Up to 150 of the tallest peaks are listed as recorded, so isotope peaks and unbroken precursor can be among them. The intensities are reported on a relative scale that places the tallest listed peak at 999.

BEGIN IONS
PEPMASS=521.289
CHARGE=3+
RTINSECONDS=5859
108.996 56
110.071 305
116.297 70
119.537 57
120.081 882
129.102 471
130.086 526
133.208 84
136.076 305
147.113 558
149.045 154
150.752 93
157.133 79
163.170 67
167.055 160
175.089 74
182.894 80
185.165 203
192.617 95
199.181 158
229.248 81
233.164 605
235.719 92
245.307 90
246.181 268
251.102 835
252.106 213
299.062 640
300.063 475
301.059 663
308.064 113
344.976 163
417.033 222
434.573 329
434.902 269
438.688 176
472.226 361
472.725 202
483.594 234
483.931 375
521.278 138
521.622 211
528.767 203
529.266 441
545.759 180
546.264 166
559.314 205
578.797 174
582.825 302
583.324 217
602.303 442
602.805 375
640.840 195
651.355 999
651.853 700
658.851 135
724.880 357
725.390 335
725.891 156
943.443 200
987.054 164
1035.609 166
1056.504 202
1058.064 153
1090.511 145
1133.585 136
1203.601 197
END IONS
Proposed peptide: IFHERFPFELVK, low; else IFHERFPFEIVK, low
Observed mass: 1560.845 Da
Identified fragments, assuming the first: 110.071 immonium H; 120.081 immonium F; 129.102 y(1)-H2O; 130.086 y(1)-NH3; 147.113 y(1); 233.164 a(2); 246.181 y(2); 434.573 y(10)(3+); 483.594 y(11)(3+); 483.931 y(11)(3+)+i; 528.767 b(8)-H2O(2+); 529.266 b(8)-NH3(2+); 582.825 y(9)(2+); 583.324 y(9)(2+)+i; 602.303 b(9)(2+); 602.805 b(9)(2+)+i; 651.355 y(10)(2+); 651.853 y(10)(2+)+i; 658.851 b(10)(2+); 724.880 y(11)(2+); 1035.609 y(8); 1203.601 b(9)

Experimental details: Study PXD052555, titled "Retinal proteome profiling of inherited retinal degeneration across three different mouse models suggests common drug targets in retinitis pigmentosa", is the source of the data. The sample originates from Mus musculus. Sample details: material: retina; genotype: Pde6b rd10 homozygous; health: retinitis pigmentosa model; time: postnatal day 38; setting: dark rearing to postnatal day 28, then cyclic light rearing for 9 days; sex: female. The digest was prepared with trypsin. For these measurements the instrument was Q Exactive and fragmentation was done by HCD.